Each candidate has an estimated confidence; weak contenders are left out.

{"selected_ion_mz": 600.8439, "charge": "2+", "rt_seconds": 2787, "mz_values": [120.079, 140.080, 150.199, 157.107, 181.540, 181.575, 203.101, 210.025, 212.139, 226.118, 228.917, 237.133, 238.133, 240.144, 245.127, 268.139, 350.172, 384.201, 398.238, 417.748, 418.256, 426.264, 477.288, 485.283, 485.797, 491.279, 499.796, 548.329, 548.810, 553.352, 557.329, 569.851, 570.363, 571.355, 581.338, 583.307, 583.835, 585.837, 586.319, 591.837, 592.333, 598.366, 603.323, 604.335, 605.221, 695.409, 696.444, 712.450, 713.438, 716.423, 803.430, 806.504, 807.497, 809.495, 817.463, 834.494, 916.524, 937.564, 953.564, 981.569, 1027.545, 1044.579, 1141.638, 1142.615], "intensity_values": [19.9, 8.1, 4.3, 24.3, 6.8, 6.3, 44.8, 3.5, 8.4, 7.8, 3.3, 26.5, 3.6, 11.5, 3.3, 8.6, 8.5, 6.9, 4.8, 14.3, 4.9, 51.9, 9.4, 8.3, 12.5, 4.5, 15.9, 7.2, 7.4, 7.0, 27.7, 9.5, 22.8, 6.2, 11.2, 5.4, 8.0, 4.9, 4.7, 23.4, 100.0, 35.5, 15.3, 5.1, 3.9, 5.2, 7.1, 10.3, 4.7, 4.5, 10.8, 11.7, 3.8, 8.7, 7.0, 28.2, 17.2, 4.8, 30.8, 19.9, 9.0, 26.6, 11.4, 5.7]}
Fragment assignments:
| m/z | ion |
|---|---|
| 203.101 | y_2 |
| 350.172 | y_3 |
| 603.323 | y_5 |
| 803.430 | y_7 |
| 916.524 | y_8 |
| 1044.579 | y_9 |
| 485.283 | b_4 |
| 598.366 | b_5 |
| 695.409 | b_6 |
| 426.264 | b_7++ |
| 499.796 | b_8++ |
| 548.329 | b_9++ |
| 1027.545 | y_9-NH3 |
| 268.139 | b_2-NH3 |
| 581.338 | b_5-NH3 |
| 834.494 | b_7-NH3 |
| 417.748 | b_7-NH3++ |
| 981.569 | b_8-NH3 |
| 491.279 | b_8-NH3++ |
| 591.837 | precursor-H2O++ |
| 592.333 | precursor-NH3++ |
| 245.127 | int FP |
| 120.079 | immonium F |
Possible sequences:
  RQLSLPRFPS - very high, 99%
Modifications: none; Observed mass: 1199.673 Da

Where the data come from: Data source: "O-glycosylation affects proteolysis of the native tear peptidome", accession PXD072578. Species sampled: Homo sapiens. Experimental condition: material: tear fluid; extract: endogenous peptides (10 kDa filtrate). Take into account that no protease digestion was applied to these peptides. Measured on Orbitrap Eclipse (HCD).